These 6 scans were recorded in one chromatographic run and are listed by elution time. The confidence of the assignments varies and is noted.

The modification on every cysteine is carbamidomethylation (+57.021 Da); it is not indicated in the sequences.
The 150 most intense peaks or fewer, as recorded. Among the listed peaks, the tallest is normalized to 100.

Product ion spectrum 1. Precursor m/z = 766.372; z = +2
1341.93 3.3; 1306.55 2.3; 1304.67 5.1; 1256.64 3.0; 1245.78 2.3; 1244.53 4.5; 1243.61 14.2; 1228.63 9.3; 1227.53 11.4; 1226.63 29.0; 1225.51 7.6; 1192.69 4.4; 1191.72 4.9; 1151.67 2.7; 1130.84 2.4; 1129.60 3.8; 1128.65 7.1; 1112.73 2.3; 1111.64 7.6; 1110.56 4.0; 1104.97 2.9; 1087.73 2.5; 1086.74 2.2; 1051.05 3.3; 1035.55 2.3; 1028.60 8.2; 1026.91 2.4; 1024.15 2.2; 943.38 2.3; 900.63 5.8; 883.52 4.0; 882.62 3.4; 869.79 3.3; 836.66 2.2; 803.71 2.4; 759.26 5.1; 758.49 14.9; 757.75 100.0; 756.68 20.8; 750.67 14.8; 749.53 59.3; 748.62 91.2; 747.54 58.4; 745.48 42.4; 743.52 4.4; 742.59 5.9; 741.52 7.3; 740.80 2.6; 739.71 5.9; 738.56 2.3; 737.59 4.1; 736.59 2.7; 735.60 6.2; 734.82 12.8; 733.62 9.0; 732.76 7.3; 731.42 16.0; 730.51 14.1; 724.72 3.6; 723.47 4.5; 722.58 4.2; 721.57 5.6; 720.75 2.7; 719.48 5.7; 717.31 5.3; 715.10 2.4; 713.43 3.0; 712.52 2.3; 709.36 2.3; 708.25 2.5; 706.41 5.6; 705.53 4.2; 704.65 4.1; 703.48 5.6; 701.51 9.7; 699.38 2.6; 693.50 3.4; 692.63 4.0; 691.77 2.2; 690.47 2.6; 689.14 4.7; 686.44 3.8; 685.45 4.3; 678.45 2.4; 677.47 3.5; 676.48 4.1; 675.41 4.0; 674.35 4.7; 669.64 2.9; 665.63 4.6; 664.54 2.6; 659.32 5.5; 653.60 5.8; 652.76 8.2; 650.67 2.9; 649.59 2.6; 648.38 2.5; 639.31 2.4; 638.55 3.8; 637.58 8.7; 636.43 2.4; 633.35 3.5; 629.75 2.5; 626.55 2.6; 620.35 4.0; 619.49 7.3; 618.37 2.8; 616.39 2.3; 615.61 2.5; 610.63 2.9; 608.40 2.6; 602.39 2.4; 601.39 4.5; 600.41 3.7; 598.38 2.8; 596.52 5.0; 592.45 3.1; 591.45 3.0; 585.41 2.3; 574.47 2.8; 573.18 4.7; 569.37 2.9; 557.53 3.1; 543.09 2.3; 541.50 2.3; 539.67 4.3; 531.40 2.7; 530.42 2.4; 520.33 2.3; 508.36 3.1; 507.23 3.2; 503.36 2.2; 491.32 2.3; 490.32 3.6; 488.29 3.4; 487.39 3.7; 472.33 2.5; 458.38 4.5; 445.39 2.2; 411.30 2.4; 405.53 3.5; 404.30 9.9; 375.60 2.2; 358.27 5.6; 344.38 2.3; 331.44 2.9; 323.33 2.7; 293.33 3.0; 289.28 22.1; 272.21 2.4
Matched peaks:
* 757.75 = precursor-H2O(2+)
* 1226.63 = b(11)-NH3
* 289.28 = y(2)
* 1243.61 = b(11)
* 1227.53 = b(11)-NH3 iso1
* 404.30 = y(3)
* 652.76 = y(11)(2+)
* 1028.60 = y(9)
* 1111.64 = b(10)-NH3
* 1128.65 = b(10)
* 1304.67 = y(11)
* 1244.53 = b(11) iso1
* 685.45 = y(6)
* 1129.60 = b(10) iso1
* 487.39 = b(4)-NH3
* 598.38 = y(5)
* 323.33 = b(3)-H2O
* 1112.73 = b(10)-NH3 iso1
Sequence: QVLYQQSSGHN[+0.9840]NR
Posterior probability: 90%
Monoisotopic mass: 1530.7175 Da
Intensity explained: 24%
Taxon: Mus musculus
Residues the ladder does not order: Q1-V2, L3-Y4, Q5-S7, G9-H10, N12-R13

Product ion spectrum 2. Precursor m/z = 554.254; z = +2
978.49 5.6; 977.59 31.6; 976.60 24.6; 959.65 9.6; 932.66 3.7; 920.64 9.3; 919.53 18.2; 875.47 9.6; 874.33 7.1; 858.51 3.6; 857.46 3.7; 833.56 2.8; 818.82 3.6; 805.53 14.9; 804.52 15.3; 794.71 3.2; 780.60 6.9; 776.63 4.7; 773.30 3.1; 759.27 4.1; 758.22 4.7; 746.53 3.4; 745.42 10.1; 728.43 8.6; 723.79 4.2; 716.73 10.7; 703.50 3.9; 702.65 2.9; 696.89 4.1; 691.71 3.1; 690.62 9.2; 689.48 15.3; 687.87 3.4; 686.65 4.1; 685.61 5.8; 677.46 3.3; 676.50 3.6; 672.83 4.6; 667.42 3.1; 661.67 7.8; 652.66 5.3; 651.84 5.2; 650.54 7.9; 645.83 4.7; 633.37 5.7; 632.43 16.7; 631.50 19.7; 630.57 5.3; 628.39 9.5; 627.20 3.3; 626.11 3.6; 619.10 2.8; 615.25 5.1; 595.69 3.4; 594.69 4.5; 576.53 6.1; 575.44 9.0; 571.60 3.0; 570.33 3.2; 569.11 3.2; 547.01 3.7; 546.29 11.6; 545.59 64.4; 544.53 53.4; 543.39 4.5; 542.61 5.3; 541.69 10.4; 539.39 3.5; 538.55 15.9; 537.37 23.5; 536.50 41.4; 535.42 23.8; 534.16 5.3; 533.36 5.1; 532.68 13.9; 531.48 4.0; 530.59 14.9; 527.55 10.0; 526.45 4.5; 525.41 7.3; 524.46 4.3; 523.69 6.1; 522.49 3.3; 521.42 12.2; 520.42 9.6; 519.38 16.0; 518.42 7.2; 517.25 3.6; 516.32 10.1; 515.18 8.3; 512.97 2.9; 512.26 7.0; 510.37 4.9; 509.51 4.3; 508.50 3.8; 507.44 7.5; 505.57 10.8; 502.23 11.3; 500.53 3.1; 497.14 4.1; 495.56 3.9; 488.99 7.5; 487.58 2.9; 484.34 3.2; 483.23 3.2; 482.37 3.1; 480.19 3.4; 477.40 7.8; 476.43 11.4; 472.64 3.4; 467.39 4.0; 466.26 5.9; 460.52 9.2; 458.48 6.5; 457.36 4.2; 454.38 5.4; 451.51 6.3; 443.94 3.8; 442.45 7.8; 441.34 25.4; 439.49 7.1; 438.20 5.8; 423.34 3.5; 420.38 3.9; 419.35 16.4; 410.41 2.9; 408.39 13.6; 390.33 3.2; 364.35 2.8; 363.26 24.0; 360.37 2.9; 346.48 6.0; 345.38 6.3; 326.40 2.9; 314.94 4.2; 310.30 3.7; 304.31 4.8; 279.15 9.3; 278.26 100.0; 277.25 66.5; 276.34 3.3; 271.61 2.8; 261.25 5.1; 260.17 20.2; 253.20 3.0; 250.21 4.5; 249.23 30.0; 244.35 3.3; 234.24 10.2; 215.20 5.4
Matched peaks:
* 545.59 = precursor-H2O(2+)
* 976.60 = y(9)
* 363.26 = y(3)
* 919.53 = y(8)
* 419.35 = b(4)
* 689.48 = y(6)
* 804.52 = y(7)
* 476.43 = y(4)
* 234.24 = y(2)
* 745.42 = b(7)
* 516.32 = b(5)-NH3
* 920.64 = y(8) iso1
* 460.52 = y(8)(2+)
* 575.44 = y(5)
* 728.43 = b(7)-NH3
* 515.18 = b(5)-H2O
* 420.38 = b(4) iso1
* 857.46 = b(8)-NH3
* 517.25 = b(5)-NH3 iso1
* 746.53 = b(7) iso1
* 364.35 = y(3) iso1
Sequence: MGDN[+0.9840]NVIESK
Posterior probability: 95%
Close rivals: MGDNN[+0.9840]VIESK [5%]
Monoisotopic mass: 1106.4914 Da
Intensity explained: 20%
Taxon: Mus musculus
Residues the ladder does not order: S9-K10

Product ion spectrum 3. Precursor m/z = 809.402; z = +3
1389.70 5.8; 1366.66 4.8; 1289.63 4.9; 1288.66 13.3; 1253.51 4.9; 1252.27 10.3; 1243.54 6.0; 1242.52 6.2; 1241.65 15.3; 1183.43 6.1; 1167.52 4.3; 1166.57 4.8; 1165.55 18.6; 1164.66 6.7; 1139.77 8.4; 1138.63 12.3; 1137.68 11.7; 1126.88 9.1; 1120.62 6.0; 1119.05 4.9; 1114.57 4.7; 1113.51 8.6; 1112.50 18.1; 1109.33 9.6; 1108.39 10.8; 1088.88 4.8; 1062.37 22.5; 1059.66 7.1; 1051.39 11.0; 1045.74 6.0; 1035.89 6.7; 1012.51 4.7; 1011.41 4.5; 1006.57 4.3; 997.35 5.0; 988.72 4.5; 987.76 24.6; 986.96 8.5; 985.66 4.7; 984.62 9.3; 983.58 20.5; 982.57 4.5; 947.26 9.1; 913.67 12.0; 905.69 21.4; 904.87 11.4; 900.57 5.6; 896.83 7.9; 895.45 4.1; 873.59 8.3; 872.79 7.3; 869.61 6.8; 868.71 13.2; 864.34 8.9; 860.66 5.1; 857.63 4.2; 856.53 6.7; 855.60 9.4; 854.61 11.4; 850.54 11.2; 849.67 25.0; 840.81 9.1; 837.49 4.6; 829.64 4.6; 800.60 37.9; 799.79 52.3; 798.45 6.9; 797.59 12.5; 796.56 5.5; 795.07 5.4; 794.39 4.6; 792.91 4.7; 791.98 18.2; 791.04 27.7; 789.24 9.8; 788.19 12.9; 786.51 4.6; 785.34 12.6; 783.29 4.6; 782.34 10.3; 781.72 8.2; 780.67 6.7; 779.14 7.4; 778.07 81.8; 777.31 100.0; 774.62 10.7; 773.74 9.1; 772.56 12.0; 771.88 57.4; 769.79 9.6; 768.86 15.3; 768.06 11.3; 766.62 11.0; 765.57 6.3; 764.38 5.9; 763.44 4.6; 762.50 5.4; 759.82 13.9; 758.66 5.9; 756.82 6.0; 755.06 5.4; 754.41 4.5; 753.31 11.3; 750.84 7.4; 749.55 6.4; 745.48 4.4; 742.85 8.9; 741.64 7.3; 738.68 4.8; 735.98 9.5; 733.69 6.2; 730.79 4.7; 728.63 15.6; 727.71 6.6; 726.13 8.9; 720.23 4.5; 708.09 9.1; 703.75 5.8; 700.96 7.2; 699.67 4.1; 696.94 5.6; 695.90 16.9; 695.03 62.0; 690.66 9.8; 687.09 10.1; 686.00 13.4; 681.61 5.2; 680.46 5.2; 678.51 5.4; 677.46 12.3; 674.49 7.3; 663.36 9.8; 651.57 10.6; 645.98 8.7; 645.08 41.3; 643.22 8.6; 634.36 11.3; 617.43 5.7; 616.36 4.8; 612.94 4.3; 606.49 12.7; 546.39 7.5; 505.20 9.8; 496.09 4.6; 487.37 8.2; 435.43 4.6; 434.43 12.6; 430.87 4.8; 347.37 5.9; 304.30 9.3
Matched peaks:
* 777.31 = y(14)(2+)
* 771.88 = y(21)(3+)
* 645.08 = y(11)(2+)
* 849.67 = y(16)(2+)
* 1062.37 = b(20)(2+)
* 1288.66 = y(11)
* 1138.63 = b(11)
* 913.67 = y(17)(2+)
* 1051.39 = y(19)(2+)
* 1108.39 = y(20)(2+)
* 304.30 = y(2)
* 1126.88 = b(21)(2+)
* 986.96 = y(18)(2+)
* 1139.77 = b(11) iso1
* 873.59 = b(8)
* 546.39 = y(4)
* 674.49 = y(5)
* 680.46 = y(12)(2+)
* 1289.63 = y(11) iso1
Sequence: IPN[+0.9840]QFQGSPPAPSDESVKIEER
Posterior probability: 35%
Close rivals: IPNQ[+0.9840]FQGSPPAPSDESVKIEER [35%]; IPNQFQ[+0.9840]GSPPAPSDESVKIEER [20%]; IPNQFQGSPPAPSDESVKIEER at M+1 [5%]
Taxon: Mus musculus

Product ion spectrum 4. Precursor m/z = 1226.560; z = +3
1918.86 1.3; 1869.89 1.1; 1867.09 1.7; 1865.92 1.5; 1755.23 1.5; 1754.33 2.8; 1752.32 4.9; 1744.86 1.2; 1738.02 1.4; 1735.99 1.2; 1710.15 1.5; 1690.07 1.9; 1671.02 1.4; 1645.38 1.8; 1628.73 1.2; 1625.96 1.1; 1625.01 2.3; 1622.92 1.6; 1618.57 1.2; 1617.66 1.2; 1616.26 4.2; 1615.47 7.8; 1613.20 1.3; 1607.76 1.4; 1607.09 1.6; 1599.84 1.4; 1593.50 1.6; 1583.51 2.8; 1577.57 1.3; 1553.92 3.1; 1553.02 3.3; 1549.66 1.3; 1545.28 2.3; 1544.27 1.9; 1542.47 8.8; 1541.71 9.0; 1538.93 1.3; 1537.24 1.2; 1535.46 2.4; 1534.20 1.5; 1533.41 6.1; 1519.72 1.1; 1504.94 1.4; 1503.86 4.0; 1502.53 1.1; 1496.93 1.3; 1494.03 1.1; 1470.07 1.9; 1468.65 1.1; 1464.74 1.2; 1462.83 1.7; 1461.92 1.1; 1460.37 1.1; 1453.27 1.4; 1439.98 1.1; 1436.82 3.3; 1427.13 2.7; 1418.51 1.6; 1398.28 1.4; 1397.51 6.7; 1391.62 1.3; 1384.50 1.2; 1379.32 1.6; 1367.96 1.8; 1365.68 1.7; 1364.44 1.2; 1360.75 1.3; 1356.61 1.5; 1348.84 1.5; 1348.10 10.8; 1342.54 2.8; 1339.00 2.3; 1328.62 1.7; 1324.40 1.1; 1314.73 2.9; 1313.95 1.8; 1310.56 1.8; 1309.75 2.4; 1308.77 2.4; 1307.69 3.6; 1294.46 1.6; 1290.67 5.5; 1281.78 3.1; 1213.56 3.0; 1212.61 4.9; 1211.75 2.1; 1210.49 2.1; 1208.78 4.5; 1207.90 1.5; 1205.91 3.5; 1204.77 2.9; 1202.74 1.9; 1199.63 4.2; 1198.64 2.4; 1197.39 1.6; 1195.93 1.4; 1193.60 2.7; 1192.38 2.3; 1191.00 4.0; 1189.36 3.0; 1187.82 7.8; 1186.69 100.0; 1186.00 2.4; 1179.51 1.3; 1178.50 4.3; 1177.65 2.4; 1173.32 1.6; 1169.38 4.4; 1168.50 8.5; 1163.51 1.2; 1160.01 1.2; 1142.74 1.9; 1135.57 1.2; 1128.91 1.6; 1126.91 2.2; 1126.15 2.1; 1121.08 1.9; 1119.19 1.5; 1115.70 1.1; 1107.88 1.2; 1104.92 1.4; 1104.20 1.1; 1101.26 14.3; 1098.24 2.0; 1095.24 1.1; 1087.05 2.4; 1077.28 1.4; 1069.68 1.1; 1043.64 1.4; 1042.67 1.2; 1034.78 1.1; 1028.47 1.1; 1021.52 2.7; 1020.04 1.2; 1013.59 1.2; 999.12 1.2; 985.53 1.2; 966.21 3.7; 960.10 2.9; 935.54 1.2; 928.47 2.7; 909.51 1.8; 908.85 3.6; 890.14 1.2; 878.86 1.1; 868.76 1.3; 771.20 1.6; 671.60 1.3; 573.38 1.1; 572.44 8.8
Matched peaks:
* 1348.10 = y(22)(2+)
* 1541.71 = y(13)
* 572.44 = y(4)
* 1168.50 = y(19)(2+)
* 1290.67 = y(21)(2+)
* 1752.32 = b(29)(2+)
* 1314.73 = y(11)
* 1342.54 = b(11)
* 928.47 = y(7)
* 1087.05 = y(18)(2+)
* 1210.49 = b(10)-NH3
* 1126.15 = b(18)(2+)
* 1098.24 = b(9)
* 573.38 = y(4) iso1
Sequence: GNEFFCEVDEDYIQDKFNLTGLN[+0.9840]EQVPHYR
Posterior probability: 70%
Close rivals: GNEFFCEVDEDYIQDKFN[+0.9840]LTGLNEQVPHYR [20%]; GNEFFCEVDEDYIQDKFNLTGLNEQ[+0.9840]VPHYR [5%]

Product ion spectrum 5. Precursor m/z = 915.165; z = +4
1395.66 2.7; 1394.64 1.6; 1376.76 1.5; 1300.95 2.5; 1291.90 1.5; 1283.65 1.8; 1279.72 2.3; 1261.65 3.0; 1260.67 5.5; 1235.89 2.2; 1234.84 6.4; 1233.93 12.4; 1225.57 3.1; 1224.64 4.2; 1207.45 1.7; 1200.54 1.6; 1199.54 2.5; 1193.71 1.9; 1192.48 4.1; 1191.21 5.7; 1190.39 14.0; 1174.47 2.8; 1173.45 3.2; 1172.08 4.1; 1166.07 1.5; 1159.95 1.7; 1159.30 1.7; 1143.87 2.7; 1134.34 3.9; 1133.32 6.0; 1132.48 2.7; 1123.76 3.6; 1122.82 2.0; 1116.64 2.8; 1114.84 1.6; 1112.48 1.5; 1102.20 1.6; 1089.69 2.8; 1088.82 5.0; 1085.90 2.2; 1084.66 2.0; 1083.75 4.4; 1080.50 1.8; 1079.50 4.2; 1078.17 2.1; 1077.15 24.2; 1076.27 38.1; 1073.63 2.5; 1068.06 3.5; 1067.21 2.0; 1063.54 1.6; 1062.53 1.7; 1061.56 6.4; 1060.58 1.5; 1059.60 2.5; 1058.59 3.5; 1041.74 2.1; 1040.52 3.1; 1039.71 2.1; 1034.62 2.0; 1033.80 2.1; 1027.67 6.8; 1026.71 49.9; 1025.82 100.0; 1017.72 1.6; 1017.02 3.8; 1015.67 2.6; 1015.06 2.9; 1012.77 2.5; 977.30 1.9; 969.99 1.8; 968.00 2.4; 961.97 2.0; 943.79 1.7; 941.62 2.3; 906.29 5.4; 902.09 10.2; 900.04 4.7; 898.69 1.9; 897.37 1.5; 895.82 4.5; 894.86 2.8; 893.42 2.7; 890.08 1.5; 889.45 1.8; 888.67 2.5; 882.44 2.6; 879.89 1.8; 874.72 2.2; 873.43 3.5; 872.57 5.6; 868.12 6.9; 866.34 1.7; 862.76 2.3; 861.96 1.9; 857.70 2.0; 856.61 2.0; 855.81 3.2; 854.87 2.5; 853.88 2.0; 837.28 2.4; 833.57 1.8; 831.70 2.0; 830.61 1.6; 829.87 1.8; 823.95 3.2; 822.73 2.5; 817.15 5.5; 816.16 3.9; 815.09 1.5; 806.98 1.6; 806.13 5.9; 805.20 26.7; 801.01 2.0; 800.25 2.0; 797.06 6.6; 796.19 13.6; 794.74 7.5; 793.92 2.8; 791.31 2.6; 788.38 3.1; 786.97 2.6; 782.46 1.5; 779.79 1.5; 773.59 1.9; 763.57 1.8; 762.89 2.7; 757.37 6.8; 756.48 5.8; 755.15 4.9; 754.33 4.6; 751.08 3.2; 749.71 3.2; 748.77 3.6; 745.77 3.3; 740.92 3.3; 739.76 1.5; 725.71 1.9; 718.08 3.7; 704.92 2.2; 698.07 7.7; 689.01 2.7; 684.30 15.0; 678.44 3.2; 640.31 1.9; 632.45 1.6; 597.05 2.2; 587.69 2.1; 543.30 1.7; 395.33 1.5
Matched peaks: no ion series assigned
Sequence: unknown

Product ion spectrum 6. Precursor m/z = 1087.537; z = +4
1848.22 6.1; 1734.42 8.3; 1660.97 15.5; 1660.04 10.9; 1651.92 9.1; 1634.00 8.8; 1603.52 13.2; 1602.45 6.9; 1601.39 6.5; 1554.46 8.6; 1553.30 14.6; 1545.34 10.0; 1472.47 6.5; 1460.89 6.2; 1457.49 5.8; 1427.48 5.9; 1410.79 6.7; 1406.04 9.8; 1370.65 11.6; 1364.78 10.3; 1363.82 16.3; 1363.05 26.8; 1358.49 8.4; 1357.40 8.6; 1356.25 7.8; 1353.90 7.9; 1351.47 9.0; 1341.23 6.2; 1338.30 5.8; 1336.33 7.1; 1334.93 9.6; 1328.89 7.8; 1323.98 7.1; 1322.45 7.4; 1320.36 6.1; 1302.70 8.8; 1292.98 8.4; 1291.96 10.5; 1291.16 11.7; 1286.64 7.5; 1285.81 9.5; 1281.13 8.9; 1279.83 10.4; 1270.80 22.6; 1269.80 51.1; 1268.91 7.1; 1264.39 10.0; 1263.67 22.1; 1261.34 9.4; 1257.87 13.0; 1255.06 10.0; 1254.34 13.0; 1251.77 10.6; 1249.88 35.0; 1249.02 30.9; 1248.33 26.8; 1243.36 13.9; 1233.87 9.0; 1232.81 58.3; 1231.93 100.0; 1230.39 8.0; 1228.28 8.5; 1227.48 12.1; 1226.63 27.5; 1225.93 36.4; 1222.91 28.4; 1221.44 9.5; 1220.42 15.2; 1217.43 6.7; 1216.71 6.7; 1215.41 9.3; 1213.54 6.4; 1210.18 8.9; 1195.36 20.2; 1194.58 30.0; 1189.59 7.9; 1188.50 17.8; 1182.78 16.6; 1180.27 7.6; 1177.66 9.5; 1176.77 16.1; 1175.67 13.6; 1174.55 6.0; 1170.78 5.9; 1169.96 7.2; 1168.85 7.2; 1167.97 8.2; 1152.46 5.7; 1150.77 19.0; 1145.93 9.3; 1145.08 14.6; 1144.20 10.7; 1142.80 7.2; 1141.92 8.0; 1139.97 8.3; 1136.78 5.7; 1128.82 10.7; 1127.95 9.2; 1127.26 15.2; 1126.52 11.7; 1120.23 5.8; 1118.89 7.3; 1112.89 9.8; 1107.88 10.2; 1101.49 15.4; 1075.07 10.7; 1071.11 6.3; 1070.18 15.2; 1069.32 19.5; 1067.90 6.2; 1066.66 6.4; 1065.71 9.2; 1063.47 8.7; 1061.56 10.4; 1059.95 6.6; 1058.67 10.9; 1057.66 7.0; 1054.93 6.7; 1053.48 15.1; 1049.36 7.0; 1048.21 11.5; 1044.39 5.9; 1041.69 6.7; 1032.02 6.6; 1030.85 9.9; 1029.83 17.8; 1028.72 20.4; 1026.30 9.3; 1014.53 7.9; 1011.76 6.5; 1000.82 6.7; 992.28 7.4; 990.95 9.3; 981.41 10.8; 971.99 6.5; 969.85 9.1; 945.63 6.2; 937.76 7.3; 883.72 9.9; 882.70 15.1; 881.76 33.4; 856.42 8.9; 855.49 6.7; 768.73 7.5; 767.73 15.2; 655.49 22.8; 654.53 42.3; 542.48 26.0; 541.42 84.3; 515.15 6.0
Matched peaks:
* 1231.93 = b(32)(3+) or y(22)-H2O(2+)
* 541.42 = y(5)
* 1269.80 = b(33)(3+)
* 654.53 = y(6)
* 881.76 = y(8)
* 1249.02 = b(22)(2+) or y(33)(3+)
* 1194.58 = b(31)(3+)
* 542.48 = y(5) iso1
* 655.49 = y(6) iso1
* 1028.72 = y(9)
* 767.73 = y(7)
* 882.70 = y(8) iso1
* 1553.30 = b(27)(2+)
* 1291.16 = y(23)(2+)
* 1126.52 = y(20)(2+) or y(30)(3+)
* 1370.65 = b(24)(2+)
* 1406.04 = y(12)
* 1127.95 = b(20)(2+)
* 1141.92 = y(10)
* 768.73 = y(7) iso1
* 1142.80 = y(10) iso1
* 1011.76 = y(9)-NH3
* 1213.54 = b(10)
Sequence: LFSQQGYFLQ[+0.9840]M[+15.9949]HPDGTIDGTKDENSDYTLFNLIPVGLR
Posterior probability: 20%
Close rivals: LFSQQGYFLQM[+15.9949]HPDGTIDGTKDENSDYTLFNLIPVGLR at M+1 [20%]; LFSQ[+0.9840]QGYFLQM[+15.9949]HPDGTIDGTKDENSDYTLFNLIPVGLR [20%]; LFSQQ[+0.9840]GYFLQM[+15.9949]HPDGTIDGTKDENSDYTLFNLIPVGLR [15%]

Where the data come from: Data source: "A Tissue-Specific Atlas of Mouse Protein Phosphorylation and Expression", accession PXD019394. Sample species: Mus musculus. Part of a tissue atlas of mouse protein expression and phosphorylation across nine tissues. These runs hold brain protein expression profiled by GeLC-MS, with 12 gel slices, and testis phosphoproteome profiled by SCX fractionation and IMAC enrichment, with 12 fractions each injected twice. Conditions of this sample: run type: fraction series; material: brain; extract: whole proteome, in-gel tryptic digest; fraction: 11. Protease used: trypsin. Instrument = LTQ Orbitrap; fragmentation = CID. Fragments were measured at unit resolution, so match them within 0.5 m/z.